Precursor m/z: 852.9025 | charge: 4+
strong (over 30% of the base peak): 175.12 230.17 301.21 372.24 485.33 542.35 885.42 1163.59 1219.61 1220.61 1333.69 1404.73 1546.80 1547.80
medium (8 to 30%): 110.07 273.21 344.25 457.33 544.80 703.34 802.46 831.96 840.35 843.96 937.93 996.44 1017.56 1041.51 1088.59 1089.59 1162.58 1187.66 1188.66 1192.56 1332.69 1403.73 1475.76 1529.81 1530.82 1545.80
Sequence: (tmt)-ASGASDTPHHQSPSSESPVQPVGVGVC(cam)SMMR
P(correct): 60%
Lower-ranked matches: something else - 40%
Labelled peaks:
m/z 110.07: imm. H
m/z 175.12: y1+
m/z 230.17: tag ion
m/z 273.21: a1+
m/z 301.21: b1+
m/z 703.34: b12++
m/z 840.35: y7+
m/z 937.93: b17-H2O++
m/z 996.44: y9+
m/z 1192.56: y11+

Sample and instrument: The material is from Mus musculus. Recorded for this sample: strain: C57BL/6N; sex: male and female mixed in TMT set. The protein sample was treated with trypsin for digestion. Spectra were recorded on Orbitrap Exploris 240 using HCD fragmentation.